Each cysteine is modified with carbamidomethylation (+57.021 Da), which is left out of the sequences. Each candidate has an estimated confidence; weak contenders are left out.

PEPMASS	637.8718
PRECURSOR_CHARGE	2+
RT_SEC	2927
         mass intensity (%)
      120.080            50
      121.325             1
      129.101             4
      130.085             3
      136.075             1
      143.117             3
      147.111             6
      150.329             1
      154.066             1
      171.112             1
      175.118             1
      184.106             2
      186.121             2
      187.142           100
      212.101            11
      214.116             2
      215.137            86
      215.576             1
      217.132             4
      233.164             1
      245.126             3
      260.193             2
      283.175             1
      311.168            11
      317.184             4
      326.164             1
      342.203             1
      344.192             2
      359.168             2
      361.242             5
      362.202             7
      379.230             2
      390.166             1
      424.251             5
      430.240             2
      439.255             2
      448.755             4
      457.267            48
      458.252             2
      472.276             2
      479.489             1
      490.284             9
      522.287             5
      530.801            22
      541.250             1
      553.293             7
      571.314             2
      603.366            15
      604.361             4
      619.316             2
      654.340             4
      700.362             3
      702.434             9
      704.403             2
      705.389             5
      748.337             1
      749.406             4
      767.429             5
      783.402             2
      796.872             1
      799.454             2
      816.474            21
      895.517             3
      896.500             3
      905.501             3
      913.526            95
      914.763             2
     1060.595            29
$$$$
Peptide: TLFPNVIETLK
Reliability: more likely than not
Could also be: TLFPNVLETLK - less likely
These differ only by I and L, which have the same mass.
Observed mass: 1273.729 Da
What each peak is under the best match: 120.080 -> imm(F), 129.101 -> y1-H2O, 130.085 -> y1-NH3, 147.111 -> y1, 184.106 -> internal-PN-CO, 186.121 -> internal-NV-CO, 187.142 -> a2, 212.101 -> internal-PN, 214.116 -> internal-NV, 215.137 -> b2, 217.132 -> internal-FP-CO, 245.126 -> internal-FP, 260.193 -> y2, 311.168 -> internal-PNV, 344.192 -> b3-H2O, 359.168 -> internal-FPN, 361.242 -> y3, 362.202 -> b3, 424.251 -> internal-PNVI, 448.755 -> y8-NH3 2+, 457.267 -> y8 2+, 472.276 -> y4-H2O, 490.284 -> y4, 522.287 -> y9-NH3 2+, 530.801 -> y9 2+, 553.293 -> internal-PNVIE, 603.366 -> y5, 654.340 -> internal-PNVIET, 702.434 -> y6, 799.454 -> y7-NH3, 816.474 -> y7, 895.517 -> y8-H2O, 896.500 -> y8-NH3, 913.526 -> y8, 1060.595 -> y9

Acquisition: The peptides come from proteins digested with trypsin. Instrument used: Orbitrap Exploris 480. Fragmentation used: HCD.